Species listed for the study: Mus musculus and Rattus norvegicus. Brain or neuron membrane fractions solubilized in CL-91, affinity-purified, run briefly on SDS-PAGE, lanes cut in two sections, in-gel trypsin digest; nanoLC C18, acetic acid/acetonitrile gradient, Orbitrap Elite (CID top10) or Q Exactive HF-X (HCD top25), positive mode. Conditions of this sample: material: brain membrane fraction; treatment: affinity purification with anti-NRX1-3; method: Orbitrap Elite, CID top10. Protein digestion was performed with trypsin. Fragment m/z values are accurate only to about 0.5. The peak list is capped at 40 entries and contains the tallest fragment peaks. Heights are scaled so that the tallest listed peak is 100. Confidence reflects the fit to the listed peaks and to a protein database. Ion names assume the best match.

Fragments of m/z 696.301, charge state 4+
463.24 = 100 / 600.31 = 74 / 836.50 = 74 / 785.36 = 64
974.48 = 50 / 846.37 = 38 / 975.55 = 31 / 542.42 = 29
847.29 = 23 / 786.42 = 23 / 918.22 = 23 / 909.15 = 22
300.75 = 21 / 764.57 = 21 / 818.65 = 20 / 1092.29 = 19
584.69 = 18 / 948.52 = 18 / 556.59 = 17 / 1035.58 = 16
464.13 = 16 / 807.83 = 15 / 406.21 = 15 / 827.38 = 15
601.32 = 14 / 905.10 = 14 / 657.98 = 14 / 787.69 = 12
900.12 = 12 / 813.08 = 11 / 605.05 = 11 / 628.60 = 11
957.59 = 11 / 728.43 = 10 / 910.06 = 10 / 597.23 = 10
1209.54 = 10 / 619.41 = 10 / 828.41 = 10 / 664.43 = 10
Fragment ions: 300.75 = y6(2+); 406.21 = y4; 463.24 = y5; 464.13 = y5 M+1; 556.59 = b10(2+); 584.69 = b11(2+); 600.31 = y6; 601.32 = y6 M+1; 628.60 = b12(2+); 728.43 = y7; 764.57 = y16(2+); 785.36 = y8; 786.42 = y8 M+1; 807.83 = y17(2+); 818.65 = y25(3+); 827.38 = y18-18(2+); 836.50 = y18(2+); 846.37 = b8; 847.29 = b8 M+1; 905.10 = y19(2+); 918.22 = b19(2+); 948.52 = y9; 974.48 = b9; 975.55 = b9 M+1; 1035.58 = y10; 1092.29 = b22(2+); 1209.54 = y12
Peptide call: (+57.02)-SGQSSRGEQHGSSSGSSSSYGQHGSGSR (35%)
Precursor neutral mass: 2781.175 Da